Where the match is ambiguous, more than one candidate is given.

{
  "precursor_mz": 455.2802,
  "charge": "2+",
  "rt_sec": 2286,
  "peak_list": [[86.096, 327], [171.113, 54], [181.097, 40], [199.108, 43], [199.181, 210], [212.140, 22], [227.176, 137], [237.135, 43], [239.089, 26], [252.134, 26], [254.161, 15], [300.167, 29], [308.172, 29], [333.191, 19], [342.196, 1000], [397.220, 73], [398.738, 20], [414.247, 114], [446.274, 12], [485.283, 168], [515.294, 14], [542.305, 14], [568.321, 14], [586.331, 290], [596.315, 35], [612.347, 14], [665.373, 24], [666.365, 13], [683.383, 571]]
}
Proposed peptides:
  ILPTAPRAA (confidence 0.99)
Calculated monoisotopic mass: 908.5444 Da; Mass error: +1.6 ppm; Intensity explained: 93%; Bonds covered: 5 of 8; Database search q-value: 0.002; Neutral mass: 908.546 Da
Assigned peaks:
342.196 → y7++
683.383 → y7
86.096 → immonium L/I
586.331 → y6
199.181 → a2
485.283 → y5
227.176 → b2
414.247 → y4
397.220 → y4-NH3
171.113 → int. PT-CO
199.108 → int. PT
181.097 → int. PT-H2O
300.167 → y3-NH3
665.373 → y7-H2O
398.738 → y8++
333.191 → y7-H2O++
254.161 → int. PR
568.321 → y6-H2O
446.274 → p-H2O++

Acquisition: organism=Homo sapiens. Conditions of this sample: run type: fraction series; strain: SK-N-MC expressing HLA-A*02:01; material: cells; health: Ewing sarcoma; treatment: interferon gamma; dose: 100 IU/mL; time: 24 h; extract: HLA class I peptides (bb7.2 immunoprecipitation); fraction: 2. No protease step here; the peptides were measured undigested. The spectra come from Orbitrap Fusion, and fragmentation was by HCD.